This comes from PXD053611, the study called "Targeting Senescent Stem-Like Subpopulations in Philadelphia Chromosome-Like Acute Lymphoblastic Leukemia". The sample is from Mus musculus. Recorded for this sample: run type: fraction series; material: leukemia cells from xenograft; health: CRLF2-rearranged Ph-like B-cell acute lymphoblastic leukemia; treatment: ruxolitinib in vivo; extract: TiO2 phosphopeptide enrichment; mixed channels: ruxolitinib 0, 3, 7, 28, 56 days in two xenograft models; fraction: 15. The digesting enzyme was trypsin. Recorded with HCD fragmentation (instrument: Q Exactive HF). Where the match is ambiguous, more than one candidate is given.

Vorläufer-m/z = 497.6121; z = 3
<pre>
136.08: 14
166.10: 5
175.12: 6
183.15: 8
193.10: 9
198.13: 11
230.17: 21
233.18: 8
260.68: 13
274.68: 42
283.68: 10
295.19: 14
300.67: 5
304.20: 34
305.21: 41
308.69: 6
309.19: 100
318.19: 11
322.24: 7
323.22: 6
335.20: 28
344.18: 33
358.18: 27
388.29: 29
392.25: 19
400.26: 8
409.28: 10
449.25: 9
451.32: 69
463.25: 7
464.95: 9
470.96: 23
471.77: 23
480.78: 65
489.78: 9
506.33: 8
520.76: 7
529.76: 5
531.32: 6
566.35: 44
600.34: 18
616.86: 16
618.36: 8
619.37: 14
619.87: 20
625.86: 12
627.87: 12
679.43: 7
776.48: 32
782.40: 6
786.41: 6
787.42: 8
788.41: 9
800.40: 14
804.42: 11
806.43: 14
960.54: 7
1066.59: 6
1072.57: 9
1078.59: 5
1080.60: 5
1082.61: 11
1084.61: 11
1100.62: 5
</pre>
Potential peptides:
1. (+304.21)-SRS(+79.97)PLDK(+304.21), almost certain
Calculated mass: 1489.8151 Da | Cleavages seen: 6 of 6 | Source protein: RNA-binding protein 15 (Rbm15, Q0VBL3) | Location: 256-262 | Species: Mus musculus | Precursor neutral mass: 1489.814 Da | Stretches of unproven order: none
Fragment ions:
274.68,b2++
305.21,tag ion
309.19,b3-H3PO4++
358.18,b3++
392.25,b1
451.32,y1
464.95,precursor-H3PO4+++
471.77,b6-H3PO4++
520.76,b6++
531.32,b2-NH3
566.35,y2
679.43,y3
776.48,y4